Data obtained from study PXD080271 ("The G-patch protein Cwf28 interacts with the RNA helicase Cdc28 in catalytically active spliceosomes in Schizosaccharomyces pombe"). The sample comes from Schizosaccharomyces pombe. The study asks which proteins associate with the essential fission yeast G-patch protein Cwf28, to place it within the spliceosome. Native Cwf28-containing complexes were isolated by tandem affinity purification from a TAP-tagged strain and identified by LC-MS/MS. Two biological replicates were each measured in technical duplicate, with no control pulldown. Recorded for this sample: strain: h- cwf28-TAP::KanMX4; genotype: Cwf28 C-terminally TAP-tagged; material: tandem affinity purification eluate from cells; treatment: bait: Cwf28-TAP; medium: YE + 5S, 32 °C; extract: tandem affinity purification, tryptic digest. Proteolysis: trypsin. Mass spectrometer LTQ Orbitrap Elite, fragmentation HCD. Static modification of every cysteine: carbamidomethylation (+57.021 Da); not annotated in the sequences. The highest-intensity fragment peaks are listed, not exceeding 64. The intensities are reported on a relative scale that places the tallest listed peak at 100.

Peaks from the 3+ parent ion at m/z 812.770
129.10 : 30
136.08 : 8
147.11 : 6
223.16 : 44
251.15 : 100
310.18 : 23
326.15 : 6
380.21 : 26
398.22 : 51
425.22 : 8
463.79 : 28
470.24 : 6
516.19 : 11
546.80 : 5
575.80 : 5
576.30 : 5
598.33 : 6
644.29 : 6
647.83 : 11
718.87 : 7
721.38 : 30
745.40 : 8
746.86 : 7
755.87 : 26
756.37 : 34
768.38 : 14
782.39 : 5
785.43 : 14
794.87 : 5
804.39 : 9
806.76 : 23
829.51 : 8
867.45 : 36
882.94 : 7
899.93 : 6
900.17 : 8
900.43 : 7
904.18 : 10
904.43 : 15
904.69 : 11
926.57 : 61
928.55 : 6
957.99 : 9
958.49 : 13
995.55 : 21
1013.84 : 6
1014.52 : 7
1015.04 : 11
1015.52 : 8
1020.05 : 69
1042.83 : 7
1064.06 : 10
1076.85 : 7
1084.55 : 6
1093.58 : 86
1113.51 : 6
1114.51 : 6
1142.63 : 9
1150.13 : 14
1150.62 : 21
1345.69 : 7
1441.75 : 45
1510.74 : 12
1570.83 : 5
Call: HLFPSWVKPSDSEPPPLLVYK
How sure: near certain, 99%
Formula: C118H174N26O30
Intensity explained: 80%
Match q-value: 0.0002
Organism: Schizosaccharomyces pombe
Measured neutral mass: 2435.288 Da
Matched peaks: 129.10 y1-H2O, 136.08 immonium Y, 147.11 y1, 223.16 a2, 251.15 b2, 310.18 y2, 380.21 b3-H2O, 398.22 b3, 463.79 y8++, 470.24 internal PSWV, 516.19 internal PSDSE, 546.80 b9++, 647.83 b11++, 721.38 y13++, 746.86 b13-H2O++, 755.87 b13++, 756.37 b13++ isotope, 768.38 b6, 785.43 y14++, 804.39 b14++, 806.76 precursor-H2O+++, 829.51 y7, 867.45 b7, 926.57 y8, 957.99 b17++, 958.49 b17++ isotope, 995.55 b8, 1014.52 b18++, 1020.05 y18++, 1064.06 b19++, 1093.58 y19++, 1142.63 y10, 1150.13 y20++, 1441.75 y13, 1510.74 b13